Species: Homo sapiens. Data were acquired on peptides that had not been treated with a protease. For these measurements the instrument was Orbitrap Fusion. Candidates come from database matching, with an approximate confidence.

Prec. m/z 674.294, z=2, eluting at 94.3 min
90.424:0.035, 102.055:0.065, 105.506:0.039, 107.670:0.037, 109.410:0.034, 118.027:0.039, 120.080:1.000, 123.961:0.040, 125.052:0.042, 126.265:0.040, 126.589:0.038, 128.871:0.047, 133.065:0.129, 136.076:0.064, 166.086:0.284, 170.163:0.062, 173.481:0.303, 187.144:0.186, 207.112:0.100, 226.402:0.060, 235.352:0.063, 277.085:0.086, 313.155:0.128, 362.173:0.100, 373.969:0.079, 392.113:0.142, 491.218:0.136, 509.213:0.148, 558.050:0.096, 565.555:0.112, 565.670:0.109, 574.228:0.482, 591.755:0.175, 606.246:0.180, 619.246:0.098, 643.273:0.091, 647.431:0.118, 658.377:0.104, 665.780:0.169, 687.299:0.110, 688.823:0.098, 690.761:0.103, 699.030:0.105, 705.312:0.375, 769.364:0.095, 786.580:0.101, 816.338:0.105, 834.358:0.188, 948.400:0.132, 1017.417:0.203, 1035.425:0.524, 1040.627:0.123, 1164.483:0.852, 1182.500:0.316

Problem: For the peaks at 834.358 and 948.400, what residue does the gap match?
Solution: Measured gap 114.042 versus residue mass 114.043: a match to asparagine (N).

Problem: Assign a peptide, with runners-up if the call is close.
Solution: TLM[Oxidation]EDVENSFF (0.99)

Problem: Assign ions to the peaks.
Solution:
120.080,Imm-F
1164.483,b10-H2O
1035.425,b9
705.312,b6
1182.500,b10
166.086,y1
1017.417,b9-H2O
834.358,b7
187.144,a2
606.246,b5
665.780,precursor-NH3²⁺
392.113,int M[Oxidation]ED
491.218,b4
948.400,b8
313.155,y2
687.299,b6-H2O
816.338,b7-H2O
362.173,b3
643.273,y5
277.085,int M[Oxidation]E
102.055,Imm-E

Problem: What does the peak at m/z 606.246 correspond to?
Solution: Ion: b5. m/z: 606.246. Corresponds to the first 5 residues (TLMED), charge 1+.

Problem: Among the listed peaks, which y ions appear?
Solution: y1, y2 and y5.

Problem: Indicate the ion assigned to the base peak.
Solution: Peak m/z 120.080 -> Imm-F: the immonium ion of phenylalanine.

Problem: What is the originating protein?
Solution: Palmitoyl-protein thioesterase 1 (PPT1, P50897), residues 75 to 85.